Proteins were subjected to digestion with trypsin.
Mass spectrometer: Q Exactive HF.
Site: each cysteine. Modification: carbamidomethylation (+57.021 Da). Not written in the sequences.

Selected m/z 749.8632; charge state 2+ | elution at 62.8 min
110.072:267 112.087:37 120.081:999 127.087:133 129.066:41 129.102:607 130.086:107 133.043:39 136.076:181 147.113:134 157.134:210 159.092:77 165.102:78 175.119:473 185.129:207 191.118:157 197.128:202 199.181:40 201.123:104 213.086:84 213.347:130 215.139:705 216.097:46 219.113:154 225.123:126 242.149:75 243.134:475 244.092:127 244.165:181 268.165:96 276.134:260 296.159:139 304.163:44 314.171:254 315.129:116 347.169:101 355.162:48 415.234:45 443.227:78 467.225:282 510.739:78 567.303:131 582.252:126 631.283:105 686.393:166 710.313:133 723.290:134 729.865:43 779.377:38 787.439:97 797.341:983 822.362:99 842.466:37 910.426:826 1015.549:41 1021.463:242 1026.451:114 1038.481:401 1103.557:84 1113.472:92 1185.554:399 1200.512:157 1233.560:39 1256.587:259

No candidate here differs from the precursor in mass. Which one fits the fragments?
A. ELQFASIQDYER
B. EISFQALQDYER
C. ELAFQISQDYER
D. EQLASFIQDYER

C = ELAFQISQDYER.

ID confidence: confident
Labelled peaks:
* 112.087 = immonium R-NH3
* 120.081 = immonium F
* 136.076 = immonium Y
* 157.134 = int LA-CO
* 175.119 = y1
* 185.129 = int LA
* 191.118 = int AF-CO
* 201.123 = int IS
* 215.139 = a2
* 216.097 = int SQ
* 219.113 = int AF
* 225.123 = b2-H2O
* 242.149 = int QI
* 243.134 = b2
* 244.092 = int QD
* 276.134 = int FQ
* 296.159 = b3-H2O
* 304.163 = y2
* 314.171 = b3
* 347.169 = int AFQ
* 443.227 = b4-H2O
* 467.225 = y3
* 510.739 = y8-H2O^2+
* 582.252 = y4
* 710.313 = y5
* 797.341 = y6
* 910.426 = y7
* 1021.463 = y8-NH3
* 1038.481 = y8
* 1185.554 = y9
* 1256.587 = y10